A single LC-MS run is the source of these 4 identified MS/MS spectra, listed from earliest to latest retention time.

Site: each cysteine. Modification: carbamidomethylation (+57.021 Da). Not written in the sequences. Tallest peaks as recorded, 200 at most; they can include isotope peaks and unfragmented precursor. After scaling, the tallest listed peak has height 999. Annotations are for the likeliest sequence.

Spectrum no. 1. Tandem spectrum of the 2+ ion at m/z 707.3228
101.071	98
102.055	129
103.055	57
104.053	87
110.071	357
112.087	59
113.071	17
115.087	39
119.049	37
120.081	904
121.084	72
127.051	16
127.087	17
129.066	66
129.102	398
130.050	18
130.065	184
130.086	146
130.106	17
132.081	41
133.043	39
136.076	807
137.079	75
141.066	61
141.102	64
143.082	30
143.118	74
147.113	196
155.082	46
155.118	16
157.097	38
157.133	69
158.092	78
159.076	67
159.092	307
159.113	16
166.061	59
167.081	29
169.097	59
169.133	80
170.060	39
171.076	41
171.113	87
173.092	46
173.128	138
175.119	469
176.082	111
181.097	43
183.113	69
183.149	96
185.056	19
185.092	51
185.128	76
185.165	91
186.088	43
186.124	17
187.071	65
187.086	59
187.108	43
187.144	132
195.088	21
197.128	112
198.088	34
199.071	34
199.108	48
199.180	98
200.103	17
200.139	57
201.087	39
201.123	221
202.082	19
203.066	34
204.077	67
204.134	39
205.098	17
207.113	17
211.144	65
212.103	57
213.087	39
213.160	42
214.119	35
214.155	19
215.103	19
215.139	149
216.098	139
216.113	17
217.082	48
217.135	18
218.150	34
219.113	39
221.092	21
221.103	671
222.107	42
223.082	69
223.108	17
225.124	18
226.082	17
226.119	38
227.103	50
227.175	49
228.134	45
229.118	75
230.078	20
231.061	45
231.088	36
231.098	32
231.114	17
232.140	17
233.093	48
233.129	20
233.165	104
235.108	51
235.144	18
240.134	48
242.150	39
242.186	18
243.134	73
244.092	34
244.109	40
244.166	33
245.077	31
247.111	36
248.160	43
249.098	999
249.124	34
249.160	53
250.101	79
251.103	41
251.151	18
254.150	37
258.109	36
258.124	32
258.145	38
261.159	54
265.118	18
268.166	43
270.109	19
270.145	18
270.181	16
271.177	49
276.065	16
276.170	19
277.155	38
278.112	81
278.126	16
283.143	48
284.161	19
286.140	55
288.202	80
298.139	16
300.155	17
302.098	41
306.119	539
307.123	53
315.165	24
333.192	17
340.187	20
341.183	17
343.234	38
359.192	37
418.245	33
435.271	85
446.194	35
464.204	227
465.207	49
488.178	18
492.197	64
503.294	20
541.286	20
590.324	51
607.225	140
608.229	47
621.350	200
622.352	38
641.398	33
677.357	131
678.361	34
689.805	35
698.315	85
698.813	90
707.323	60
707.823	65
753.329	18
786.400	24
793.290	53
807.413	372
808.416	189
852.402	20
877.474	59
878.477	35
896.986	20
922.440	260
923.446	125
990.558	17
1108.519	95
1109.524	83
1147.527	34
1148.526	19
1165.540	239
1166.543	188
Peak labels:
mz,ion
175.119,y1 +R
288.202,y2 +L
435.271,y3 +F
621.350,y4 +W
807.413,y6 +GE
922.440,y7 +D
1108.519,y8 +W
1165.540,y9 +G
249.098,b2 +(pyro)-QH
306.119,b3 +G
492.197,b4 +W
607.225,b5 +D
793.290,b7 +GE
158.092,y1-NH3
271.177,y2-NH3
418.245,y3-NH3
1147.527,y9-H2O
231.088,b2-H2O
221.103,a2
278.126,a3
464.204,a4
698.315,p-H2O++
707.323,p++
159.076,internal GE-CO
187.071,internal GE
195.088,internal HG
216.113,internal GW-CO
233.165,internal FL-CO
244.109,internal GW
261.159,internal FL
302.098,internal DGE
488.178,internal WDGE
101.071,imm(Q)
102.055,imm(E)
110.071,imm(H)
112.087,imm(R-NH3)
120.081,imm(F)
159.092,imm(W)
121.084,imm(F) isotope
222.107,a2 isotope
250.101,b2 isotope
307.123,b3 isotope
465.207,a4 isotope
608.229,b5 isotope
622.352,y4 isotope
698.813,p-H2O++ isotope
707.823,p++ isotope
808.416,y6 isotope
923.446,y7 isotope
1109.524,y8 isotope
1148.526,y9-H2O isotope
1166.543,y9 isotope
Rank 1: (pyro)-QHGWDGEWFLR
Match confidence: high

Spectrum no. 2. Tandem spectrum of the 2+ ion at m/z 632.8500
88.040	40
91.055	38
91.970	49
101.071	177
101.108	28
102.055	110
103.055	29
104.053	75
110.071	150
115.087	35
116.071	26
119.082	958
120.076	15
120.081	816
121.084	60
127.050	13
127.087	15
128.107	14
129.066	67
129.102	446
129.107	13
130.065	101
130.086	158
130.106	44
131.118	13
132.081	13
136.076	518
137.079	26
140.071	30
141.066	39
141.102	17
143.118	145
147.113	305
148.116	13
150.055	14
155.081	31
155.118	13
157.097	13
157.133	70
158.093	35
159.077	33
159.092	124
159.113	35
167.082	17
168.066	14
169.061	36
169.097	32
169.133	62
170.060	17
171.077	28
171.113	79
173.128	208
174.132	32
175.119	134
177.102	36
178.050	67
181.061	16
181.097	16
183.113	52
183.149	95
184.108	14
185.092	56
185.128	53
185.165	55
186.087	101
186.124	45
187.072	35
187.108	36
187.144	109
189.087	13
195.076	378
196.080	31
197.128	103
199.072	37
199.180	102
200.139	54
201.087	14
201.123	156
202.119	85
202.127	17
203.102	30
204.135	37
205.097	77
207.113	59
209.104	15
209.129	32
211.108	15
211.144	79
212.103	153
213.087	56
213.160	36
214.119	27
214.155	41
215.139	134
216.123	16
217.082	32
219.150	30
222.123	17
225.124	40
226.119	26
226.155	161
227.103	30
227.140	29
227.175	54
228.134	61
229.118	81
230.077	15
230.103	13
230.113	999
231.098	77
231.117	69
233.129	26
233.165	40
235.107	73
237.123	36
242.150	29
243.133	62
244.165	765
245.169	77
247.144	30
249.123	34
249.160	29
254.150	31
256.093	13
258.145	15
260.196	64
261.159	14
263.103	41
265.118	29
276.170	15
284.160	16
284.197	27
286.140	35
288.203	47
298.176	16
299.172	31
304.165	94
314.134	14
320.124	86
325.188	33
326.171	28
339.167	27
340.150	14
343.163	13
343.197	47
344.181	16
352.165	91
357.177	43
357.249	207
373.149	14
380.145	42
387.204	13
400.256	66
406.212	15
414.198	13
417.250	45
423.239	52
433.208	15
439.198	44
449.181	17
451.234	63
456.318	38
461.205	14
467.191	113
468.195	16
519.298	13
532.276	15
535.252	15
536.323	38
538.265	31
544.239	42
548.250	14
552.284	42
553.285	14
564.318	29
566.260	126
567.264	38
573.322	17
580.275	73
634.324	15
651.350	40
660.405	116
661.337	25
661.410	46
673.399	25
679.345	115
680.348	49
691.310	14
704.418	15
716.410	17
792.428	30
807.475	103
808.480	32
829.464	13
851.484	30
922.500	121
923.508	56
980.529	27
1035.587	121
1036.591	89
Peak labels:
mz,ion
147.113,y1 +K
244.165,y2 +P
357.249,y3 +L
456.318,y4 +V
660.405,y6 +GF
807.475,y7 +F
922.500,y8 +D
1035.587,y9 +L
230.113,b2 +TQ
343.197,b3 +L
129.102,y1-H2O
130.086,y1-NH3
226.155,y2-H2O
227.140,y2-NH3
573.322,y10-H2O++
212.103,b2-H2O
213.087,b2-NH3
325.188,b3-H2O
326.171,b3-NH3
202.119,a2
304.165,internal GFV
320.124,internal DFG
352.165,internal FGF
357.177,internal QLD
417.250,internal GFVL
433.208,internal LDFG
451.234,internal FGFV
467.191,internal DFGF
88.040,imm(D)
101.071,imm(Q)
101.108,imm(K)
120.081,imm(F)
121.084,imm(F) isotope
148.116,y1 isotope
231.117,b2 isotope
245.169,y2 isotope
468.195,internal DFGF isotope
661.410,y6 isotope
808.480,y7 isotope
923.508,y8 isotope
1036.591,y9 isotope
Rank 1: TQLDFGFVLPK
Match confidence: high

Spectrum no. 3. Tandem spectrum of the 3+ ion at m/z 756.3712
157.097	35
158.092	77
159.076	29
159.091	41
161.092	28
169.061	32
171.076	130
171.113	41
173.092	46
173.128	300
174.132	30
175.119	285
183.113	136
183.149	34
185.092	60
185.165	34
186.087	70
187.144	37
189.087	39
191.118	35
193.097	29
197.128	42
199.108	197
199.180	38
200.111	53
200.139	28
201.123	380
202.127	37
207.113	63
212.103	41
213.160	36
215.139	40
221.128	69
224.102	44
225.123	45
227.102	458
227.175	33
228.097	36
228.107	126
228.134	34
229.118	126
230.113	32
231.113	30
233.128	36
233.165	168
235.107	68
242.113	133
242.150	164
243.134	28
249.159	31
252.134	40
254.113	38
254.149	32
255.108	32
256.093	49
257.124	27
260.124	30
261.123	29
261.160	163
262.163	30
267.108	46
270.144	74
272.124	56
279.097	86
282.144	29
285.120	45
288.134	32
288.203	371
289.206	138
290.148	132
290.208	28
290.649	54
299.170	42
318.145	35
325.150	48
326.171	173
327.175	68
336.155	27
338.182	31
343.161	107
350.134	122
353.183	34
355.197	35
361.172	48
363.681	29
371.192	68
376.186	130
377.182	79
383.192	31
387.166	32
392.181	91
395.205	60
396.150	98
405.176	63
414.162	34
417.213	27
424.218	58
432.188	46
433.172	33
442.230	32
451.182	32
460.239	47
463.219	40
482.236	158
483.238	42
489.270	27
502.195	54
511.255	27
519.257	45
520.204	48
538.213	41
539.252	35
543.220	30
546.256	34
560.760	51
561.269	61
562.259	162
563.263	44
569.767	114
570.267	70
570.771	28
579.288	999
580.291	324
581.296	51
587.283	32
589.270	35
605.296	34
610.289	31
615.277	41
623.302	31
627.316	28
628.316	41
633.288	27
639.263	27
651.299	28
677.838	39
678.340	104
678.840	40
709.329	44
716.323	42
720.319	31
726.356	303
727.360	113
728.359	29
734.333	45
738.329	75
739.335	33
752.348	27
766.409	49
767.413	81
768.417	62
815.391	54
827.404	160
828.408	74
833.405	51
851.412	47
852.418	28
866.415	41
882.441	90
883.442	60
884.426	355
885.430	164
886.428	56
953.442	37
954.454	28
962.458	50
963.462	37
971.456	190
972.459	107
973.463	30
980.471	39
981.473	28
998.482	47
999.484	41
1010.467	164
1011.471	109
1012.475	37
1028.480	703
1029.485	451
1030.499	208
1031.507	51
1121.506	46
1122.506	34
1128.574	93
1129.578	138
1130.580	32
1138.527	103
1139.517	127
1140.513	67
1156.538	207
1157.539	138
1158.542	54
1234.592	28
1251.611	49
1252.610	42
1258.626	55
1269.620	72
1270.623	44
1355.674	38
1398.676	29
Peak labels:
mz,ion
175.119,y1 +R
338.182,y2 +Y
395.205,y3 +G
482.236,y4 +S
579.288,y5 +P
290.148,y5++
726.356,y6 +F
363.681,y6++
827.404,y7 +T
884.426,y8 +G
971.456,y9 +S
1028.480,y10 +G
1156.538,y11 +Q
1269.620,y12 +L
201.123,b2 +VT
460.239,b5 +STA
623.302,b6 +Y
738.329,b7 +D
851.412,b8 +L
998.482,b9 +F
158.092,y1-NH3
562.259,y5-NH3
709.329,y6-NH3
866.415,y8-H2O
953.442,y9-H2O
1010.467,y10-H2O
1138.527,y11-H2O
1139.517,y11-NH3
569.767,y11-H2O++
1251.611,y12-H2O
1398.676,y13-H2O
183.113,b2-H2O
270.144,b3-H2O
371.192,b4-H2O
442.230,b5-H2O
605.296,b6-H2O
720.319,b7-H2O
833.405,b8-H2O
980.471,b9-H2O
173.128,a2
157.097,internal PS-CO
159.076,internal GT
161.092,internal TS-CO
171.076,internal TS-H2O
173.092,internal TA
185.092,internal PS
186.087,internal QG
189.087,internal TS
207.113,internal AY-CO
224.102,internal PSG-H2O
229.118,internal DL
233.165,internal LF-CO
235.107,internal AY
242.113,internal PSG
242.150,internal LQ
260.124,internal STA
261.160,internal LF
279.097,internal YD
299.170,internal LQG
318.145,internal TAY-H2O
336.155,internal TAY
350.134,internal AYD
361.172,internal TSTA
376.186,internal DLF
392.181,internal YDL
405.176,internal PSGY
451.182,internal TAYD
463.219,internal AYDL
489.270,internal DLFL
539.252,internal YDLF
174.132,a2 isotope
202.127,b2 isotope
262.163,internal LF isotope
290.649,y5++ isotope
483.238,y4 isotope
563.263,y5-NH3 isotope
570.267,y11-H2O++ isotope
570.771,y11-H2O++ 2nd isotope
580.291,y5 isotope
581.296,y5 2nd isotope
727.360,y6 isotope
728.359,y6 2nd isotope
739.335,b7 isotope
828.408,y7 isotope
852.418,b8 isotope
885.430,y8 isotope
886.428,y8 2nd isotope
972.459,y9 isotope
973.463,y9 2nd isotope
981.473,b9-H2O isotope
999.484,b9 isotope
1011.471,y10-H2O isotope
1012.475,y10-H2O 2nd isotope
1029.485,y10 isotope
1140.513,y11-NH3 isotope
1157.539,y11 isotope
1158.542,y11 2nd isotope
1252.610,y12-H2O isotope
1270.623,y12 isotope
Rank 1: VTSTAYDLFLQGSGTFPSGYR
Match confidence: high

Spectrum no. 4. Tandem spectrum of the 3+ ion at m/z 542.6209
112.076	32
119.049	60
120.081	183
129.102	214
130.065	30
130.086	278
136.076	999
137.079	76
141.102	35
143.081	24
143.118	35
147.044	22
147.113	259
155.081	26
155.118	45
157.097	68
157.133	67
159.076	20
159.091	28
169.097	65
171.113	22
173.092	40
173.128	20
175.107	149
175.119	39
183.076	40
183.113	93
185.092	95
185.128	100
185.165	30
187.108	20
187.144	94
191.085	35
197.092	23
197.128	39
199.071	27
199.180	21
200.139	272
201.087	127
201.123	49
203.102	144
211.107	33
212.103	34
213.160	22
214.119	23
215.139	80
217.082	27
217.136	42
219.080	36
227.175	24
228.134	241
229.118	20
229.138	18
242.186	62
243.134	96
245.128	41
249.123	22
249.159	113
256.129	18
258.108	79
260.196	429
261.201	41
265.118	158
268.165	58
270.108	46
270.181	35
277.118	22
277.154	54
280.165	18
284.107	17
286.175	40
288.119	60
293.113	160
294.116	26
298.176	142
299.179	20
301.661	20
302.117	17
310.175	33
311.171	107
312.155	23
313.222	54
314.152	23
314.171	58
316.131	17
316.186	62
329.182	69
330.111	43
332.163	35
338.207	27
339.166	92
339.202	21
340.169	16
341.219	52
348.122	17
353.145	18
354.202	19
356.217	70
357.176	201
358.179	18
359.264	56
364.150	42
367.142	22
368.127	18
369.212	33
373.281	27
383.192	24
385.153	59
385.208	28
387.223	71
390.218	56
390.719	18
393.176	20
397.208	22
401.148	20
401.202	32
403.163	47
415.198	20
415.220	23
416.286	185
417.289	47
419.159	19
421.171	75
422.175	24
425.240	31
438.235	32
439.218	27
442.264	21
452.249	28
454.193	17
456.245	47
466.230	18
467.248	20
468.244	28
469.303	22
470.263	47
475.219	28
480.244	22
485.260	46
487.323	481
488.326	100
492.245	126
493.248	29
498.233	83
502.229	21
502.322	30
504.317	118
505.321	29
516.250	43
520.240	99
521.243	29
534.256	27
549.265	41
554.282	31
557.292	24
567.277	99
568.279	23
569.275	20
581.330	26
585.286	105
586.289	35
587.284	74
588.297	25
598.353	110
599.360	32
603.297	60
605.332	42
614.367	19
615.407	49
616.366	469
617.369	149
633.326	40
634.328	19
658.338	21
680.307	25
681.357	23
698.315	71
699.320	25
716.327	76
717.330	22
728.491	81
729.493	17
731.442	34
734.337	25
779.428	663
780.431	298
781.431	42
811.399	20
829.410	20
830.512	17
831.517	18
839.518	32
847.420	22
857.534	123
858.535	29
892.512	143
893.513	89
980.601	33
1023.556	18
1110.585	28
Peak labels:
mz,ion
147.113,y1 +K
260.196,y2 +I
359.264,y3 +V
416.286,y4 +G
487.323,y5 +A
616.366,y6 +E
1023.556,y9 +M(ox)LF
1110.585,y10 +S
203.102,b2 +TT
316.186,b3 +L
387.223,b4 +A
603.297,b6 +ES
129.102,y1-H2O
130.086,y1-NH3
242.186,y2-H2O
598.353,y6-H2O
185.092,b2-H2O
298.176,b3-H2O
369.212,b4-H2O
585.286,b6-H2O
175.107,a2
228.134,internal AGV
258.108,internal EAG
268.165,internal TLA-H2O
270.108,internal AES-H2O
270.181,internal GVI
286.175,internal TLA
288.119,internal AES
314.171,internal LAE
341.219,internal AGVI
357.176,internal EAGV
401.202,internal LAES
415.220,internal TLAE
120.081,imm(F)
229.138,internal AGV isotope
261.201,y2 isotope
299.179,b3-H2O isotope
358.179,internal EAGV isotope
417.289,y4 isotope
488.326,y5 isotope
586.289,b6-H2O isotope
599.360,y6-H2O isotope
617.369,y6 isotope
Rank 1: TTLAESM(ox)LFEAGVIK
Match confidence: high

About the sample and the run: The proteins underwent trypsin digestion. Which instrument and fragmentation? Q Exactive and HCD.